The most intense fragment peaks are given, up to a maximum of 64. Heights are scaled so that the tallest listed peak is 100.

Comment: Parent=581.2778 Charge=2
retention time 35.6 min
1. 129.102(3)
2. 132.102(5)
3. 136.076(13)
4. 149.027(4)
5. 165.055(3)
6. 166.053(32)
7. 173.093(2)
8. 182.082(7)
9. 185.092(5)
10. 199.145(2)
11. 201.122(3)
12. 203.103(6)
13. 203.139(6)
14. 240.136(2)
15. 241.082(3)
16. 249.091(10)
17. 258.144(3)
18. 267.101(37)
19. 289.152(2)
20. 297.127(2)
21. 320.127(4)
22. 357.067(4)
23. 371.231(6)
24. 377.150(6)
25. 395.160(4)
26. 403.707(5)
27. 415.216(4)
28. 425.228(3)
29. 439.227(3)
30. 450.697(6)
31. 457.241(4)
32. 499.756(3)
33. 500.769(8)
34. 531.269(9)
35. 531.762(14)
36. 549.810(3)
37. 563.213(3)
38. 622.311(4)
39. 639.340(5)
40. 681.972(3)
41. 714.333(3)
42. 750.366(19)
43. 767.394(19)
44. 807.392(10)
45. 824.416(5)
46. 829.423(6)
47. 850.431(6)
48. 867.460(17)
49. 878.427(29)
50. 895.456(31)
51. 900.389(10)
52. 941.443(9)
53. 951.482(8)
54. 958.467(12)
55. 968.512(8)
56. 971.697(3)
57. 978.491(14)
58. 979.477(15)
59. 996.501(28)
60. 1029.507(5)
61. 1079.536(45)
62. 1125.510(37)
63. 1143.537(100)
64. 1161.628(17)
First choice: QPRWAQGATM[+15.9949], 0.99
Elemental formula: C49H76N16O15S
Calculated mass: 1160.5397 Da
Error: +1.2 ppm
Bond coverage: 5 of 9
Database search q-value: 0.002
Protein: Platelet endothelial cell adhesion molecule (PECAM1, P16284)
Protein positions: 2-11
Measured neutral mass: 1160.541 Da
Fragment matches: 267.101 y2 | 166.053 y1 | 895.456 b8 | 878.427 b8-17 | 996.501 b9 | 750.366 b6-17 | 767.394 b6 | 867.460 a8 | 979.477 b9-17 | 978.491 b9-18 | 807.392 b7-17 | 249.091 y2-18 | 968.512 a9 | 377.150 y4-18 | 203.103 y2-64 | 824.416 b7 | 639.340 b5 | 403.707 b7-18^2+ | 622.311 b5-17 | 320.127 y3-18 | 395.160 y4 | 439.227 b8-18^2+

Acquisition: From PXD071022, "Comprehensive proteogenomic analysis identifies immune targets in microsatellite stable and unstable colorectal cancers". Sampled organism(s): Homo sapiens. The sample: material: primary tumor tissue (colon); clinical group: colorectal adenocarcinoma; extract: HLA class I peptides (W6/32 immunoprecipitation). No protease step here; the peptides were measured undigested. The experiment used Orbitrap Ascend as its mass spectrometer.